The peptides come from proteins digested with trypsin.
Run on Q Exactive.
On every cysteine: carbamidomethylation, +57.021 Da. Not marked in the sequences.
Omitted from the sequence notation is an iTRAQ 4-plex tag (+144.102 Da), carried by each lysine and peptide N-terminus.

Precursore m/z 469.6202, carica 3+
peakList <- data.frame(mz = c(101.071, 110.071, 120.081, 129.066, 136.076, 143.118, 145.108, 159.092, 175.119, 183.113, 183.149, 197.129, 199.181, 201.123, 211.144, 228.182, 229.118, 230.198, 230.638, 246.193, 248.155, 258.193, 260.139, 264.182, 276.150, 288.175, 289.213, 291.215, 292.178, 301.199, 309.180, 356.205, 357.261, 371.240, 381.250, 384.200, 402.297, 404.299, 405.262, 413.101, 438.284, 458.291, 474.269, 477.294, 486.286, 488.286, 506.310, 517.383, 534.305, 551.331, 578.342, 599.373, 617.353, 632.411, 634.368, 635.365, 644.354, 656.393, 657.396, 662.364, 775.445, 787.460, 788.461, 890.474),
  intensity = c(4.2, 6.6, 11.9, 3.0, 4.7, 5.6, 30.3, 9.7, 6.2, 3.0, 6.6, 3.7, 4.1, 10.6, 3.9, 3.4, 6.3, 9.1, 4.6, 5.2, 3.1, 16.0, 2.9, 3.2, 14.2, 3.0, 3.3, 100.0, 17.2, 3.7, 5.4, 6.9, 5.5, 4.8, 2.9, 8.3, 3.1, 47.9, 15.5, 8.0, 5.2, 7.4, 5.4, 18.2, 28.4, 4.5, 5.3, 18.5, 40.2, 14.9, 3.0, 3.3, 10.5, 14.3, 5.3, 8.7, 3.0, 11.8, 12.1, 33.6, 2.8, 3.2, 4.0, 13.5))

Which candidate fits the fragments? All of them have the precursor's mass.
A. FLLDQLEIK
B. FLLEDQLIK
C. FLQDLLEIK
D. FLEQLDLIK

Option D. Matching the b and y ions to the spectrum gives 4 for A, 6 for B, 4 for C and 10 for D.

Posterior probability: 0.99
Annotation: Q immonium (101.07), F immonium (120.08), intact tag (145.11), internal-LD-CO (201.12), internal-LD (229.12), a1 (264.18), y1 (291.22), b1 (292.18), y2 (404.30), b2 (405.26), a3 (506.31), y3 (517.38), b3 (534.31), y4 (632.41), a4 (634.37), b4-H2O (644.35), b4 (662.36), b5 (775.45), b6 (890.47)